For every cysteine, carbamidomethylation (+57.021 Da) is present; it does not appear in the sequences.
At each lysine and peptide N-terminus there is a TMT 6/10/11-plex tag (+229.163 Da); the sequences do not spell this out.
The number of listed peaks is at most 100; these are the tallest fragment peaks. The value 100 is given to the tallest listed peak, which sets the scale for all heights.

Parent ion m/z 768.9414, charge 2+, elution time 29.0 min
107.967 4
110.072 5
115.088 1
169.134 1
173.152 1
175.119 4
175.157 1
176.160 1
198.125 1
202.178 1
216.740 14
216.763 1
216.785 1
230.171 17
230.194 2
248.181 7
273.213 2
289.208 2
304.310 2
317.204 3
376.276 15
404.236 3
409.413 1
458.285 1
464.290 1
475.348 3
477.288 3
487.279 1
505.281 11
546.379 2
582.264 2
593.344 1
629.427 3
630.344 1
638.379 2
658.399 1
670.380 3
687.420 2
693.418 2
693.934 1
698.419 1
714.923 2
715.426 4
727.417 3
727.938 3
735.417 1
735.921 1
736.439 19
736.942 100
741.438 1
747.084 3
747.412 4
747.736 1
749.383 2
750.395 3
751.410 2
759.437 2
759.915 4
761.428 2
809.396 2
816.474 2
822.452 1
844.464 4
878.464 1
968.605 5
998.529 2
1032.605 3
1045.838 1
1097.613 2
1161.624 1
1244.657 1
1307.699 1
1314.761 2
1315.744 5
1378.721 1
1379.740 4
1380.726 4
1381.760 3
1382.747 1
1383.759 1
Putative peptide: SSTPIEM(+15.99)AVK
Confidence: 99%
Mods: oxidation on M7 | Formula: C61[13C]8H119N13[15N]2O21S | Mass error: +3.1 ppm | Share of listed intensity explained: 54% | Cleavages seen: 8 of 9 | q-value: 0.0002 | Species: Rattus norvegicus | Precursor neutral mass: 1535.868 Da | Order taken from the database: P4-I5
Marked peaks: 230.171 is whole tag; 289.208 is a1; 317.204 is b1; 376.276 is y1; 404.236 is b2; 475.348 is y2; 477.288 is a3; 487.279 is b3-H2O; 505.281 is b3; 546.379 is y3; 693.418 is y4; 715.426 is b5; 736.942 is parent-CH4SO++; 816.474 is a6; 822.452 is y5; 844.464 is b6; 968.605 is y7-CH4SO; 1032.605 is y7; 1097.613 is b9-CH4SO; 1161.624 is b9

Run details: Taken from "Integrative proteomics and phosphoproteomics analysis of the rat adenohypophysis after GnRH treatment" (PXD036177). Sample: Rattus norvegicus. Sample details: material: adenohypophysis; multiplexed conditions: negative control and GnRH (gonadorelin) treated. The protease here was trypsin. Acquisition details: instrument Q Exactive HF, fragmentation HCD.